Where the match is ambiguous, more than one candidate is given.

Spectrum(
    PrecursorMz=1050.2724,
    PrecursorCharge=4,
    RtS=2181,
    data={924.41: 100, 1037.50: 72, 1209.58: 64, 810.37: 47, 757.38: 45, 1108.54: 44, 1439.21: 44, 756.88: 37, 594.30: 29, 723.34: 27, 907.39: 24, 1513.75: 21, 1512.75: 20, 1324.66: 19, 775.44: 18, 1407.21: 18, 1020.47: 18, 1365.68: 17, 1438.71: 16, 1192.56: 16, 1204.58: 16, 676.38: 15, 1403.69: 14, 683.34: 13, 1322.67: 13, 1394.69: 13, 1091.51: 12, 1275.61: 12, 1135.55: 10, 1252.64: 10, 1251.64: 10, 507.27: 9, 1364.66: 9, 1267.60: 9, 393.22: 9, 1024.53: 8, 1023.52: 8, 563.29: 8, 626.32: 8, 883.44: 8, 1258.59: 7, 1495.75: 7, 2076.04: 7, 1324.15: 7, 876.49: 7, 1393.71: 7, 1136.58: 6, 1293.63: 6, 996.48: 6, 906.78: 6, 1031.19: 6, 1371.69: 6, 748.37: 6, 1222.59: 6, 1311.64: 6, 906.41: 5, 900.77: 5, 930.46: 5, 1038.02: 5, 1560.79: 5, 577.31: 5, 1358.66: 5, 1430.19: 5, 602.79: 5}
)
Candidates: {"AALPSHVVTM[Oxidation]LDNFPTNLHPM[Oxidation]SQLSAAITALNSESNFAR": "high"}
Formula: C182H289N51O59S2 | Monoisotopic mass: 4197.0623 Da | Share of listed intensity explained: 82% | Backbone bonds with an ion: 22 of 38 | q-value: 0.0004 | Organism: Mus musculus | Measured neutral mass: 4197.060 Da | Residues the ladder does not order: A1-H6, L11-D12, P15-H19, P20-Q23, S25-A26, F37-R39
Peaks accounted for:
* 924.41 = y8
* 1037.50 = y9
* 1209.58 = y11
* 810.37 = y7
* 757.38 = b14++ isotope
* 1108.54 = y10
* 1439.21 = b27++ isotope
* 756.88 = b14++
* 594.30 = y5
* 723.34 = y6
* 907.39 = y8-NH3
* 1513.75 = b14 isotope
* 1512.75 = b14
* 1324.66 = b24++ isotope
* 775.44 = b8
* 1020.47 = y9-NH3
* 1365.68 = b13
* 1438.71 = b27++
* 1192.56 = y11-NH3
* 676.38 = b7
* 683.34 = b13++
* 1322.67 = y12
* 1091.51 = y10-NH3
* 1252.64 = b12 isotope
* 1251.64 = b12
* 507.27 = y4
* 1267.60 = b23++
* 393.22 = y3
* 1023.52 = b10
* 563.29 = int(PTNLH)
* 626.32 = b12++
* 1258.59 = b23-H2O++
* 1324.15 = b24++
* 876.49 = b9
* 1393.71 = y13
* 748.37 = b14-NH3++
* 906.41 = y8-H2O
* 1038.02 = b19++
* 577.31 = b6
* 1358.66 = b25-H2O++
* 1430.19 = b27-NH3++

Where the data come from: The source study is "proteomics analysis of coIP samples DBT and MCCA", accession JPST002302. Derived from Mus musculus. Proteolysis was carried out with trypsin. Data were collected with HCD fragmentation on Q Exactive.